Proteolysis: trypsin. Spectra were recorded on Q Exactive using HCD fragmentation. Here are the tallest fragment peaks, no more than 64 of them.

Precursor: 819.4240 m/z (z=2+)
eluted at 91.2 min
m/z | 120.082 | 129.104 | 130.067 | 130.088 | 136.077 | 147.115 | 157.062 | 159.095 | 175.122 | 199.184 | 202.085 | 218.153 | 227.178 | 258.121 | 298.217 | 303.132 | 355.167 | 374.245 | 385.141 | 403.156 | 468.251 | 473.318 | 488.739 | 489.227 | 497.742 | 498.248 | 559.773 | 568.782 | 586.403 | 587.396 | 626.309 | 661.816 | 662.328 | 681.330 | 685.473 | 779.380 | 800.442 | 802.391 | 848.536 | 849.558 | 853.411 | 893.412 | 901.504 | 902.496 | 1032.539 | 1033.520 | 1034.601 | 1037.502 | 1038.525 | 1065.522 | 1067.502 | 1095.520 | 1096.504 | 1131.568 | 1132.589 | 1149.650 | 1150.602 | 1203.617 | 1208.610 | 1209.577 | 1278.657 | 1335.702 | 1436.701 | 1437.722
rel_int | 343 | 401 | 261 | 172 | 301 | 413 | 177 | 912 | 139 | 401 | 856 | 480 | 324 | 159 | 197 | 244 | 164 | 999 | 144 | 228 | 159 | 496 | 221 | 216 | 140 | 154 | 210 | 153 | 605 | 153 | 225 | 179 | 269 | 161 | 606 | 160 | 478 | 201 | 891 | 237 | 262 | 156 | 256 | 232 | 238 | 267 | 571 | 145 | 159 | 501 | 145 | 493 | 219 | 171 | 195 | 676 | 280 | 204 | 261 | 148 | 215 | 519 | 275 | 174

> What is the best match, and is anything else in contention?
* SNTGEDWYVLVGVAK (0.99)

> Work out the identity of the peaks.
y1-18 = 129.104, y1-17 = 130.088, imm. Y = 136.077, y1 = 147.115, imm. W = 159.095, b2 = 202.085, y2 = 218.153, b3 = 303.132, y4 = 374.245, y5 = 473.318, y6 = 586.403, y7 = 685.473, y8 = 848.536, y9 = 1034.601, y10-17 = 1132.589, y10 = 1149.650, y11 = 1278.657, y12 = 1335.702

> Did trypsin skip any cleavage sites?
Zero missed sites.

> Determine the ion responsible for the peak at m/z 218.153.
m/z 218.153, ion y2, the last 2 residues (AK), charge 1+.

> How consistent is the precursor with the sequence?
The theoretical value, m/z 819.4121, yields a relative error of +14.5 ppm.